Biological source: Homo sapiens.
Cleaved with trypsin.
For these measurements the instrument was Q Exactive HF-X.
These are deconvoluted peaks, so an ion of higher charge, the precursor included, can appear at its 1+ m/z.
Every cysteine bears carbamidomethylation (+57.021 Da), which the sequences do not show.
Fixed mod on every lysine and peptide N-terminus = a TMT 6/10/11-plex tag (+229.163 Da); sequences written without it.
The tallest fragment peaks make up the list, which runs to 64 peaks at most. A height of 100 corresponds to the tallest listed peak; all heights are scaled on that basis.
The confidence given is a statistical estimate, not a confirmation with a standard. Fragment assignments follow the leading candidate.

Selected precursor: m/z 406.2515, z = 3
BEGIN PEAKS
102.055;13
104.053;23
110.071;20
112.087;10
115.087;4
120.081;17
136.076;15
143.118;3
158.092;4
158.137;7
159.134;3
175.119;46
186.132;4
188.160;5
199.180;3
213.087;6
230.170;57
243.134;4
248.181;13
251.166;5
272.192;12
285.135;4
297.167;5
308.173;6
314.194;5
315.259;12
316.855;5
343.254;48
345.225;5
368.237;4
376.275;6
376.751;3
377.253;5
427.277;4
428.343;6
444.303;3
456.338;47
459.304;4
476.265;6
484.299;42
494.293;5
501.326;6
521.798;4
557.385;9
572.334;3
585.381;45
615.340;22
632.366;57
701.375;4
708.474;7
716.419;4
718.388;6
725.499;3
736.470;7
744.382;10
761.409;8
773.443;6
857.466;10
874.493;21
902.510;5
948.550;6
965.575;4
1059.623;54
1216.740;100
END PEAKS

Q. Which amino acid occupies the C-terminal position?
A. R, that is, arginine.

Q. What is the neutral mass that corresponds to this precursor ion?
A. 1215.733 Da, from (m/z − 1.00728) × 3.

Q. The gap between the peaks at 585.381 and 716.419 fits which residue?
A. Difference 131.038, in line with methionine (M) (residue mass 131.040).

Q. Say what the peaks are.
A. [(1216.740, "precursor"), (632.366, "y5"), (230.170, "cleaved tag"), (343.254, "b1"), (456.338, "b2"), (175.119, "y1"), (585.381, "b3"), (484.299, "y4-NH3"), (104.053, "imm M"), (615.340, "y5-NH3"), (874.493, "y7"), (102.055, "imm E"), (315.259, "a1"), (857.466, "y7-NH3"), (112.087, "imm R-NH3"), (744.382, "y6-NH3"), (557.385, "a3"), (761.409, "y6"), (773.443, "b5"), (501.326, "y4"), (428.343, "a2"), (308.173, "y5-NH3++"), (251.166, "y4++"), (314.194, "y2-NH3"), (243.134, "internal LE"), (427.277, "y3-NH3"), (158.092, "y1-NH3"), (716.419, "b4"), (444.303, "y3")]

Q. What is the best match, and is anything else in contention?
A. LLEMGLRR
Certainty: 0.99

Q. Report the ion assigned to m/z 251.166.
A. The signal at m/z 251.166 corresponds to y4++, namely the last 4 residues (GLRR), charge 2+.

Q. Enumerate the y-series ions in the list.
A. y1, y3, y4, y5, y6 and y7.

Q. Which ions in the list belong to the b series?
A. b1, b2, b3, b4 and b5.

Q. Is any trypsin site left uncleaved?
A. Count: 1. Location: after R7.